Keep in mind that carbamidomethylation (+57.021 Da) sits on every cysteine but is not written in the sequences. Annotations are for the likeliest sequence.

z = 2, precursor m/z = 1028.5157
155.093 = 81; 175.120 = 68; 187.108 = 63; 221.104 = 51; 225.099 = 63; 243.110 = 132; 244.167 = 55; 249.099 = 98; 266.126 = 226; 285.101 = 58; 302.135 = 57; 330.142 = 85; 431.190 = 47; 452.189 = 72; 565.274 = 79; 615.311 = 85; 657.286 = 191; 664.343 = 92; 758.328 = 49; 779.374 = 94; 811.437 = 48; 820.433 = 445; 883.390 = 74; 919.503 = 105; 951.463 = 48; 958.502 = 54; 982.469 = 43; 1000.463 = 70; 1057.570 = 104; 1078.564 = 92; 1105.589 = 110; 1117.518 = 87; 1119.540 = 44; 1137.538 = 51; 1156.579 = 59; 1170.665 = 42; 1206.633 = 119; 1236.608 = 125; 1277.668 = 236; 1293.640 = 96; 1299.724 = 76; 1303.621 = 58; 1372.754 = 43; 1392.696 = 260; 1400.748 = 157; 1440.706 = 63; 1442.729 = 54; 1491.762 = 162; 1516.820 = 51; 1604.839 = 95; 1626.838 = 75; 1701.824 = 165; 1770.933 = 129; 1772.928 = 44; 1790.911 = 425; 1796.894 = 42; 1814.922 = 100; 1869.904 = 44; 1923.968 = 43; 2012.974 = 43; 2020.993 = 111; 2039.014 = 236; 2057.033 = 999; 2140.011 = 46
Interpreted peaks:
* 175.12 = y1 +R
* 820.43 = y7
* 919.50 = y8 +V
* 1105.59 = y9 +W
* 1206.63 = y10 +T
* 1277.67 = y11 +A
* 1392.70 = y12 +D
* 1491.76 = y13 +V
* 1604.84 = y14 +L
* 1790.91 = y16 +GE
* 266.13 = b2 +HQ
* 452.19 = b4 +GE
* 565.27 = b5 +L
* 664.34 = b6 +V
* 779.37 = b7 +D
* 951.46 = b9 +AT
* 1137.54 = b10 +W
* 1236.61 = b11 +V
* 249.10 = b2-NH3
Sequence: HQGELVDATWVPFTAQTR
Confidence in the match: confident
Modifications: none; Theoretical neutral mass: 2055.0174 Da; Mass error: -0.3 ppm; Matched intensity: 40%; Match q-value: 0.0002; From protein: Potassium-transporting ATPase ATP-binding subunit (kdpB1, A0ABY3YXL4); Species: Streptomyces rimosus; Neutral mass: 2055.017 Da

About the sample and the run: The analysed material came from Streptomyces rimosus subsp. rimosus. Sample conditions: material: cells. The protein sample was treated with trypsin for digestion. Acquisition instrument: Q Exactive HF. Multiply charged fragments may be listed at their singly charged m/z, since the data were charge-deconvoluted.